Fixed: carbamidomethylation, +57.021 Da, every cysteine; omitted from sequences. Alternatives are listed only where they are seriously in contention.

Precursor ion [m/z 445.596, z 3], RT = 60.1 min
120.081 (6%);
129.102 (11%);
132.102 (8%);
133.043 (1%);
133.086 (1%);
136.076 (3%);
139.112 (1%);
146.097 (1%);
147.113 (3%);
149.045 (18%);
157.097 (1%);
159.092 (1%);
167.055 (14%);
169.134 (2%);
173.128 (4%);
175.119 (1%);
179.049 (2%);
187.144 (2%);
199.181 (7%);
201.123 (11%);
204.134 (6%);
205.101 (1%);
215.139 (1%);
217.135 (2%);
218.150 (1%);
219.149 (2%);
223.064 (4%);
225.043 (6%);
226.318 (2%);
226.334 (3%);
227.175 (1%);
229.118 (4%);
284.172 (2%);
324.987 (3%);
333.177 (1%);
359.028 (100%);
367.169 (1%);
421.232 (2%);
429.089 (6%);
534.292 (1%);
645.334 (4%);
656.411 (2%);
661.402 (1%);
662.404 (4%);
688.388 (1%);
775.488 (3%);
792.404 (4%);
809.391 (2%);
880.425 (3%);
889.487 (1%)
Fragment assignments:
- 132.102: y1 +L
- 534.292: b4
- 227.175: y2-H2O
- 136.076: imm Y
Peptide call: KYLEKPVTMLL
P(correct): 0.60
Observed mass: 1333.766 Da

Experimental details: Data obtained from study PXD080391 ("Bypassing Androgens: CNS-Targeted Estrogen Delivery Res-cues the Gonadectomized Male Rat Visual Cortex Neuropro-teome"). In terms of species, the sample is from Rattus norvegicus. Recorded for this sample: strain: Brown Norway; material: visual cortex; treatment: orchiectomy. The peptides come from proteins digested with trypsin. The peptides were measured on Orbitrap Exploris 480.